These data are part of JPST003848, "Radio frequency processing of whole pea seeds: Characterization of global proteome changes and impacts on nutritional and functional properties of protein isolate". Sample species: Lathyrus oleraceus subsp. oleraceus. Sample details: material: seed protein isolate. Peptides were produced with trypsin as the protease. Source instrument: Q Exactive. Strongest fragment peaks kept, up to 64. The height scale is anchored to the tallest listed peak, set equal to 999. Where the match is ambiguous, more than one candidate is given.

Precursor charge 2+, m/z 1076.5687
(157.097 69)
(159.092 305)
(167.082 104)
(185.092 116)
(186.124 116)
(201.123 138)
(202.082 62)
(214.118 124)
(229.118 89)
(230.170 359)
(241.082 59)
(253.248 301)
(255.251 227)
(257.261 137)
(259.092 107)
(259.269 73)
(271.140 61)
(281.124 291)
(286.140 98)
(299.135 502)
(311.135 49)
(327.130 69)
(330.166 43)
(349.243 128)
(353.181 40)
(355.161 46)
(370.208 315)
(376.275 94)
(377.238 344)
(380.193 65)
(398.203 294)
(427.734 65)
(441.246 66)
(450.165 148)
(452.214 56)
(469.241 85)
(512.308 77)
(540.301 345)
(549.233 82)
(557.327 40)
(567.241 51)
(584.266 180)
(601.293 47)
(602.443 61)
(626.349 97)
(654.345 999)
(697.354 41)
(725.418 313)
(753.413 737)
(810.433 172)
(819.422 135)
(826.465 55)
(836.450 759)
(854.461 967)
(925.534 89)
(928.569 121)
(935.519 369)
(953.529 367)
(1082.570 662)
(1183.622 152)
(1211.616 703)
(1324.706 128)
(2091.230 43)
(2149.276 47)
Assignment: (+229.16)-FYNVTVEELPSNVADLL
Conf.: 0.98
Other possibilities: none
Modified residues: a TMT 6/10/11-plex tag on the N-terminus; Matched intensity: 79%; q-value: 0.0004; From protein: RNA helicase (KIW84_058030, A0A9D5AIX9); Location: 397-413; Species: Pisum sativum; Residues the ladder does not order: P10-L17
Peak annotations: internal-PS-CO = 157.10 | internal-PS-H2O = 167.08 | internal-PS = 185.09 | internal-NV-CO = 186.12 | internal-VT = 201.12 | internal-SN = 202.08 | internal-NV = 214.12 | internal-VE = 229.12 | whole tag = 230.17 | internal-EE-H2O = 241.08 | internal-EE = 259.09 | internal-PSN-H2O = 281.12 | internal-VAD = 286.14 | internal-PSN = 299.14 | internal-TVE = 330.17 | a1 = 349.24 | b1 = 377.24 | internal-PSNV = 398.20 | internal-PSNVA = 469.24 | a2 = 512.31 | b2 = 540.30 | internal-PSNVAD = 584.27 | a3 = 626.35 | b3 = 654.35 | a4 = 725.42 | b4 = 753.41 | y8-H2O = 810.43 | a5 = 826.47 | b5-H2O = 836.45 | b5 = 854.46 | a6 = 925.53 | b6-H2O = 935.52 | b6 = 953.53 | b7 = 1082.57 | a8 = 1183.62 | b8 = 1211.62 | b9 = 1324.71